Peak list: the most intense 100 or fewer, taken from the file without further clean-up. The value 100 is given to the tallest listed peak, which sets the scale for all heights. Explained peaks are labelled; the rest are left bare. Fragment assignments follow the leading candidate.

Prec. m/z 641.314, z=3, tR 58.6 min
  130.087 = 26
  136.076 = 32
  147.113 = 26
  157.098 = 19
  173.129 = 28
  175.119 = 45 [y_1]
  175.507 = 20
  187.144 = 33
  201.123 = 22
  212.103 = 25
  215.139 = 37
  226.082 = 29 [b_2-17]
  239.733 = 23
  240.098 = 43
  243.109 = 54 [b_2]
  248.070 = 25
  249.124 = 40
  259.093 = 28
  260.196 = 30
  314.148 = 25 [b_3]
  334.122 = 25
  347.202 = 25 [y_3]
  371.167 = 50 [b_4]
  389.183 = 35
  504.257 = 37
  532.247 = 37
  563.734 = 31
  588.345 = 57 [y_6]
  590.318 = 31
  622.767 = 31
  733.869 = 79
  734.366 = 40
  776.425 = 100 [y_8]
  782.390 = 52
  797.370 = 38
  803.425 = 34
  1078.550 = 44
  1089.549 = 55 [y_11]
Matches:
1. (+57.02)-NAAGVFSEPSESTGAITAR (prob. 40%)

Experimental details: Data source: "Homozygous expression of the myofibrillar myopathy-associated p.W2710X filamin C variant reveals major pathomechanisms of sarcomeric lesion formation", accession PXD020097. The sample was sourced from Mus musculus. The study examines homozygous knock-in mice carrying the myofibrillar myopathy-associated filamin C p.W2711X truncation to uncover mechanisms of sarcomeric lesion formation. Type I and type II fibers were laser-microdissected from soleus muscle of homozygous and wild-type mice and compared by label-free spectral-counting proteomics. Experimental condition: material: soleus muscle fiber sarcoplasm, laser-microdissected; extract: tryptic digest. The enzyme used for digestion was trypsin. Run on Q Exactive.